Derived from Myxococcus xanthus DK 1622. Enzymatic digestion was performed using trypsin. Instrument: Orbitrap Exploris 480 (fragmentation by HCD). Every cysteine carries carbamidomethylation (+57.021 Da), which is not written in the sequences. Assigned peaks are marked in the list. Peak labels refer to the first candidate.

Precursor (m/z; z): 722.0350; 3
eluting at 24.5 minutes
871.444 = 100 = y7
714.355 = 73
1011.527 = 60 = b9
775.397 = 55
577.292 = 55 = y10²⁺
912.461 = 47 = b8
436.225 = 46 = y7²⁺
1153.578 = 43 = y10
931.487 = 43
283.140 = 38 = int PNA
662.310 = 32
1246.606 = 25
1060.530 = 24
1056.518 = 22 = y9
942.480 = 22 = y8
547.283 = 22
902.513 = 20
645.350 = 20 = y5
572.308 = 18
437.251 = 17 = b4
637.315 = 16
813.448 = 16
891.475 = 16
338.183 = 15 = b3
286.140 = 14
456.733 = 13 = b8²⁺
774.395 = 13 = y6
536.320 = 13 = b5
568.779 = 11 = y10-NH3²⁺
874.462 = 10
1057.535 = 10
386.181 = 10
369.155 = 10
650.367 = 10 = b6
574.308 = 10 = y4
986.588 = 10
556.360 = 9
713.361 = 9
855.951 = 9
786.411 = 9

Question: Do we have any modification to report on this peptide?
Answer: No, none to report.

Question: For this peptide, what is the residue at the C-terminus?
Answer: R, arginine.

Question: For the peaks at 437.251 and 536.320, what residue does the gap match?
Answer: Gap: 99.069 | Match: valine (V) | Residue mass: 99.068

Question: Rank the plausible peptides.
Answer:
1. LSHVVNFDVPNAPEAYVHR [99%]

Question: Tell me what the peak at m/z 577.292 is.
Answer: At m/z 577.292 the ion is y10²⁺, which denotes the last 10 residues (PNAPEAYVHR), charge 2+.

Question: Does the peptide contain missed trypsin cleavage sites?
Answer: No missed cleavages.